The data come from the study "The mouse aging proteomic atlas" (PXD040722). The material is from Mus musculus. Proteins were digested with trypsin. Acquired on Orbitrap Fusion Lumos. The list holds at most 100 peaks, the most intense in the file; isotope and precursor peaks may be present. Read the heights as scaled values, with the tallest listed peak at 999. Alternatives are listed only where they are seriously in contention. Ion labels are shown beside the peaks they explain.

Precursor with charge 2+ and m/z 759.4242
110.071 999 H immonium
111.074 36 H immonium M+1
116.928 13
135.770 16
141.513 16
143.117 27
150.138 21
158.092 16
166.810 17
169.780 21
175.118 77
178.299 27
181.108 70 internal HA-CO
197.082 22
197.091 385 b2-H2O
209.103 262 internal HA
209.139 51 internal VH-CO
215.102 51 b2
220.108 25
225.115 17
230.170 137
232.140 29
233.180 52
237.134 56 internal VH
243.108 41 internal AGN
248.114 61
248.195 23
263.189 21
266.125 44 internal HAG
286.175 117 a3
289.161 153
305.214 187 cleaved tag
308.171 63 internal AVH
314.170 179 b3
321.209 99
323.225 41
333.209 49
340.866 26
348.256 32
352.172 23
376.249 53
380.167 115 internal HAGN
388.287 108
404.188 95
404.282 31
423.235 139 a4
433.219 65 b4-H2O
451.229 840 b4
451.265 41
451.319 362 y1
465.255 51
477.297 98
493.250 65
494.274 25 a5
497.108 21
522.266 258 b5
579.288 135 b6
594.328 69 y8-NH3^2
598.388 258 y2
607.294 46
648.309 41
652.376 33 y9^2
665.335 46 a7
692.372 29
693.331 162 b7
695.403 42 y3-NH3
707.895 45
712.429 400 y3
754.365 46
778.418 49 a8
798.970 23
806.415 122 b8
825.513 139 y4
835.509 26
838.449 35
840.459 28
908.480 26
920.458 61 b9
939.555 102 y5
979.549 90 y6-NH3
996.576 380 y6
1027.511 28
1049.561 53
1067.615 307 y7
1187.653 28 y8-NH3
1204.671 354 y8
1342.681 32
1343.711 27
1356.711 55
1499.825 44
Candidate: [Acetyl]-TAVHAGNINFK[TMTpro] - 99%
PTMs: acetylation on the N-terminus and a TMTpro tag on K11
Theoretical neutral mass: 1516.8323 Da
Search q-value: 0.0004
Protein match: Catenin alpha-1 (Ctnna1, P26231)
Taxon: Mus musculus
Measured neutral mass: 1516.834 Da
Stretches of unproven order: T1-A2